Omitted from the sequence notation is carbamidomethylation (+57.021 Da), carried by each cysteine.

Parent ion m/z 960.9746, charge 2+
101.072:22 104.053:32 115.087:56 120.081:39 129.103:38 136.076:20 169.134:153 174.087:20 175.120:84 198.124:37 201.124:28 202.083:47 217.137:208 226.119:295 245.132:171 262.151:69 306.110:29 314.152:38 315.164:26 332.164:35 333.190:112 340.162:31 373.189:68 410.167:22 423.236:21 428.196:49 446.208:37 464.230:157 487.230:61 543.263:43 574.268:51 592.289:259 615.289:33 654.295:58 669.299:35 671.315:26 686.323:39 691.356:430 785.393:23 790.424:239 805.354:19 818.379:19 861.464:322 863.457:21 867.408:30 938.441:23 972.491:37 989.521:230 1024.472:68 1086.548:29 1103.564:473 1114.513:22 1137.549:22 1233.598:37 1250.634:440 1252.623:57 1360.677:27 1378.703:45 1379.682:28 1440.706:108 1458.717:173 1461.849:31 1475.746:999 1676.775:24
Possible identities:
1. LMSNPQFNQAVVQMASR - firm
Theoretical neutral mass: 1919.9346 Da; Precursor mass error: +0.0 ppm; Intensity explained: 87%; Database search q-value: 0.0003; Protein: STI1 domain-containing protein (Tb06.4F7.320, Q585Z8); Location: 295-311
Peak annotations: imm(Q) at 101.072 | imm(M) at 104.053 | imm(F) at 120.081 | internal-SN-CO at 174.087 | y1 at 175.120 | internal-PQ-CO at 198.124 | internal-SN at 202.083 | a2 at 217.137 | internal-PQ at 226.119 | b2 at 245.132 | y2 at 262.151 | b3-H2O at 314.152 | b3 at 332.164 | y3 at 333.190 | internal-NPQ at 340.162 | internal-PQF at 373.189 | b4-H2O at 428.196 | b4 at 446.208 | y4 at 464.230 | internal-NPQF at 487.230 | b5 at 543.263 | y5 at 592.289 | internal-PQFNQ at 615.289 | b6-NH3 at 654.295 | b6 at 671.315 | internal-PQFNQA at 686.323 | y6 at 691.356 | y7 at 790.424 | y8 at 861.464 | y9-NH3 at 972.491 | y9 at 989.521 | y10-NH3 at 1086.548 | y10 at 1103.564 | y11-NH3 at 1233.598 | y11 at 1250.634 | y12-H2O at 1360.677 | y12 at 1378.703 | b13-NH3 at 1440.706 | y13-NH3 at 1458.717 | y13 at 1475.746

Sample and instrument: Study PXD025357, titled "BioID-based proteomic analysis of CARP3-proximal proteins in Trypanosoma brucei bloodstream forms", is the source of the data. Taxon: Trypanosoma brucei. Conditions of this sample: material: cells; time: bloodstream form. The sample was digested using trypsin. Spectra from Q Exactive. Fragment peaks have been charge-reduced to 1+ wherever their charge could be determined.